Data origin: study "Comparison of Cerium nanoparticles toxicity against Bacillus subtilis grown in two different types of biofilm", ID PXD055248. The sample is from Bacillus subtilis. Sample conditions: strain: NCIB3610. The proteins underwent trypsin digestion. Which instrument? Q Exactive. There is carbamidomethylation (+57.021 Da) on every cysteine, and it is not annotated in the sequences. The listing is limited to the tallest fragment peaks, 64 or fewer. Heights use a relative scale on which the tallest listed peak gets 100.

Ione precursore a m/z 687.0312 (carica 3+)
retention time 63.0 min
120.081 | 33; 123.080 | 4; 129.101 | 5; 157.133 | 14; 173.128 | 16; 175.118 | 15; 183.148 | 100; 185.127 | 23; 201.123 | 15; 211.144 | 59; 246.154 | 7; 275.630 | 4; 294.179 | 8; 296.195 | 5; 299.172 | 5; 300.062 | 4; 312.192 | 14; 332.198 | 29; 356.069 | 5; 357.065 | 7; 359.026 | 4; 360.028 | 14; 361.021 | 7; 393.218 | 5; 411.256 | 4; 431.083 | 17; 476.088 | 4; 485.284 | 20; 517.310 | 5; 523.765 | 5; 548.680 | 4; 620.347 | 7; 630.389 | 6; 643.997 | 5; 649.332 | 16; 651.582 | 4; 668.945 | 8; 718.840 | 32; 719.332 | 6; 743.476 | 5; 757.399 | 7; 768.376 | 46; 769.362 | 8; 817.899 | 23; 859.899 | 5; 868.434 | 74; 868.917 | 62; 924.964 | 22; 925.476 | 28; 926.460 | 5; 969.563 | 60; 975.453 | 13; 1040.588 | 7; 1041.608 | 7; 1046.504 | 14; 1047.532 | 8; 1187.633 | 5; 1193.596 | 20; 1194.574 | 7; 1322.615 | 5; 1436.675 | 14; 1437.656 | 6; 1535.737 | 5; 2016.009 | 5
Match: LPITVVNEFAW[Dioxidation]HNLFAR (fair)
Fragment matches:
120.081 | 33 imm. F; 123.080 | 4 ?; 129.101 | 5 ?; 157.133 | 14 ?; 173.128 | 16 int(TV-28); 175.118 | 15 y1; 183.148 | 100 a2; 185.127 | 23 ?; 201.123 | 15 int(TV); 211.144 | 59 b2; 246.154 | 7 y2; 275.630 | 4 ?; 294.179 | 8 int(PIT-18); 296.195 | 5 ?; 299.172 | 5 ?; 300.062 | 4 ?; 312.192 | 14 int(PIT); 332.198 | 29 int(LFA); 356.069 | 5 ?; 357.065 | 7 ?; 359.026 | 4 ?; 360.028 | 14 ?; 361.021 | 7 ?; 393.218 | 5 y3; 411.256 | 4 int(PITV); 431.083 | 17 ?; 476.088 | 4 ?; 485.284 | 20 ?; 517.310 | 5 ?; 523.765 | 5 y8^2; 548.680 | 4 ?; 620.347 | 7 y5; 630.389 | 6 ?; 643.997 | 5 ?; 649.332 | 16 y16^3; 651.582 | 4 ?; 668.945 | 8 ?; 718.840 | 32 y11^2; 719.332 | 6 ?; 743.476 | 5 ?; 757.399 | 7 y6; 768.376 | 46 y12^2; 769.362 | 8 ?; 817.899 | 23 y13^2; 859.899 | 5 ?; 868.434 | 74 y14^2; 868.917 | 62 ?; 924.964 | 22 y15^2; 925.476 | 28 ?; 926.460 | 5 ?; 969.563 | 60 ?; 975.453 | 13 ?; 1040.588 | 7 ?; 1041.608 | 7 ?; 1046.504 | 14 y8; 1047.532 | 8 ?; 1187.633 | 5 ?; 1193.596 | 20 y9; 1194.574 | 7 ?; 1322.615 | 5 y10; 1436.675 | 14 y11; 1437.656 | 6 ?; 1535.737 | 5 y12; 2016.009 | 5 ?